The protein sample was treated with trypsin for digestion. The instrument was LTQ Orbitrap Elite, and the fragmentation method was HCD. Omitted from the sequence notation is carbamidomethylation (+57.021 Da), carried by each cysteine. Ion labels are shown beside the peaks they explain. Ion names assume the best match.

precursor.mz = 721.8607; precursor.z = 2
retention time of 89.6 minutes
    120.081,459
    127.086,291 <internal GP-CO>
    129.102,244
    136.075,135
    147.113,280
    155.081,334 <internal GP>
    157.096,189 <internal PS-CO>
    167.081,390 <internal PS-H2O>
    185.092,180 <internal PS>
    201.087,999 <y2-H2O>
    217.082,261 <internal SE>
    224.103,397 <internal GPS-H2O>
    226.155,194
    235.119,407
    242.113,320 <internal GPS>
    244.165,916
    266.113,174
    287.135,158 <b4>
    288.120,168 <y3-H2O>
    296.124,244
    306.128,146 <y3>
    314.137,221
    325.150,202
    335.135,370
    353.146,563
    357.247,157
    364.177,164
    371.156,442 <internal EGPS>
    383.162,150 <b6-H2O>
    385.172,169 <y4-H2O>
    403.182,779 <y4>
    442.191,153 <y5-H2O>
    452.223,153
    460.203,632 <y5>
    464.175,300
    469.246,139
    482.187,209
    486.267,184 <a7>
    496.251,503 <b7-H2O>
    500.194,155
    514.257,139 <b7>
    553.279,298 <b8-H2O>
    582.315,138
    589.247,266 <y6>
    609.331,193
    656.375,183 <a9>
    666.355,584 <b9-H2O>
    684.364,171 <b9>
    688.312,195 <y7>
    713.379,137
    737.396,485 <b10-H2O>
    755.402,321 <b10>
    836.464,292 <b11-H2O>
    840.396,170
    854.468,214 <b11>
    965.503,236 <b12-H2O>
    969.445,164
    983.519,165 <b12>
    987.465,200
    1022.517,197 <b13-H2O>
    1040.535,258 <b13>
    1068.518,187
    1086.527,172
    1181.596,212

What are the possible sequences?
GAGTGGLGLAVEGPSEA
Confidence: firm, 99%

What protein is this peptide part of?
Filamin-A (FLNA, P21333), residues 1382 to 1398.

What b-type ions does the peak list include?
b4, b7, b9, b10, b11, b12 and b13.

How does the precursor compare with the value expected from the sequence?
Since the calculated m/z is 721.8597, the error works out to +1.4 ppm.